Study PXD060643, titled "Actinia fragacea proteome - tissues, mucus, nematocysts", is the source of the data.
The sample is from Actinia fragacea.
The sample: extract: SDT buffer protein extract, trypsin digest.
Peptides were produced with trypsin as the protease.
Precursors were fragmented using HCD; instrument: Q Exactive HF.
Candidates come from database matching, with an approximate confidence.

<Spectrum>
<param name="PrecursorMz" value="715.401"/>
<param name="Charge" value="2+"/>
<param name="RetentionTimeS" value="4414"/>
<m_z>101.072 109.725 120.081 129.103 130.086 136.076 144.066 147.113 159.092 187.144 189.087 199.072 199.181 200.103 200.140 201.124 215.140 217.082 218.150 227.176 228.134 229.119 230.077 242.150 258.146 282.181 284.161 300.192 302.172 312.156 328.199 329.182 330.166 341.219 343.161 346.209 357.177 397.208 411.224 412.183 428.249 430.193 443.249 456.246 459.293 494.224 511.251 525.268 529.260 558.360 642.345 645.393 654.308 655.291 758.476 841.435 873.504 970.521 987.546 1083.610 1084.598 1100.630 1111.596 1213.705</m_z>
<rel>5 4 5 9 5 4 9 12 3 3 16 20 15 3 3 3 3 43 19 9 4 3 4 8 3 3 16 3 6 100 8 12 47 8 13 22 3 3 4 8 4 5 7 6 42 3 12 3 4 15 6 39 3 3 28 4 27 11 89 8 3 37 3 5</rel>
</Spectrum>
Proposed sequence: DTLLNDLSVLQAK
P(correct): 0.99
Alternatives: -
Formula: C62H108N16O22; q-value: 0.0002; Protein match: Major antigen-like (LOC116302482, A0A6P8ILJ0); Residues: 216-228; Precursor neutral mass: 1428.787 Da; Stretches of unproven order: D1-T2
Assigned peaks: 101.072 -> Imm-Q | 129.103 -> y1-H2O | 130.086 -> y1-NH3 | 147.113 -> y1 | 187.144 -> internal TL-CO | 189.087 -> a2 | 199.072 -> b2-H2O | 199.181 -> internal LL-CO | 200.103 -> internal QA | 200.140 -> y2-H2O | 201.124 -> y2-NH3 | 215.140 -> internal TL | 217.082 -> b2 | 218.150 -> y2 | 227.176 -> internal LL | 228.134 -> internal LN | 229.119 -> internal DL | 230.077 -> internal ND | 242.150 -> internal LQ | 282.181 -> internal LSV-H2O | 300.192 -> internal LSV | 302.172 -> a3 | 312.156 -> b3-H2O | 328.199 -> y3-H2O | 329.182 -> y3-NH3 | 330.166 -> b3 | 341.219 -> internal LLN | 343.161 -> internal LND | 346.209 -> y3 | 428.249 -> y8-H2O++ | 430.193 -> internal NDLS | 443.249 -> b4 | 456.246 -> internal LLND | 459.293 -> y4 | 558.360 -> y5 | 645.393 -> y6 | 654.308 -> b6-H2O | 655.291 -> b6-NH3 | 758.476 -> y7 | 873.504 -> y8 | 970.521 -> y9-NH3 | 987.546 -> y9 | 1083.610 -> y10-NH3 | 1084.598 -> b10 | 1100.630 -> y10 | 1213.705 -> y11